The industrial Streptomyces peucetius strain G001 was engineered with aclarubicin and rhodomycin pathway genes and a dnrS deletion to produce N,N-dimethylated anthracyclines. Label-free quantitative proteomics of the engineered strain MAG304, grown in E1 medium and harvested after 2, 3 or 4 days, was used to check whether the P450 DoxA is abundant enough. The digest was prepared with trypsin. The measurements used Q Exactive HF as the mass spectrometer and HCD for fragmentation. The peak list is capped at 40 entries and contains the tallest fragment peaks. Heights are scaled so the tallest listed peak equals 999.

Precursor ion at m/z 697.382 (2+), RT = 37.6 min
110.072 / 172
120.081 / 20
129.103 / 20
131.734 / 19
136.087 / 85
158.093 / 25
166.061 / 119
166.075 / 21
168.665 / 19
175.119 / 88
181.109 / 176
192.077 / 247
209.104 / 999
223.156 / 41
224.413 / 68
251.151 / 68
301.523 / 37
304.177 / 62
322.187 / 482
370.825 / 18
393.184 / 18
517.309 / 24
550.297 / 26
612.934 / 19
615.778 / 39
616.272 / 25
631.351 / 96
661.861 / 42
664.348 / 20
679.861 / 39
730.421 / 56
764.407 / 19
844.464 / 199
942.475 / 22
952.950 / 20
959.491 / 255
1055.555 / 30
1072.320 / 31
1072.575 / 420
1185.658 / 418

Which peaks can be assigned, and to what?
175.119 -> y1 +R; 517.309 -> y5; 631.351 -> y6 +N; 730.421 -> y7 +V; 844.464 -> y8 +N; 959.491 -> y9 +D; 1072.575 -> y10 +L; 1185.658 -> y11 +L; 661.861 -> y12^2+ +H; 209.104 -> b2 +AH; 322.187 -> b3 +L; 550.297 -> b5 +LD; 664.348 -> b6 +N; 158.093 -> y1-NH3; 1055.555 -> y10-NH3; 304.177 -> b3-H2O; 181.109 -> a2; 223.156 -> int. HL-CO; 251.151 -> int. HL; 110.072 -> Imm-H

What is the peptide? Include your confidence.
AHLLDNVNAASLR [99%]

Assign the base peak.
m/z 209.104 is b2: the first 2 residues (AH), charge 1+.

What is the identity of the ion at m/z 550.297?
The peak at m/z 550.297 comes from b5, that is, the first 5 residues (AHLLD), charge 1+.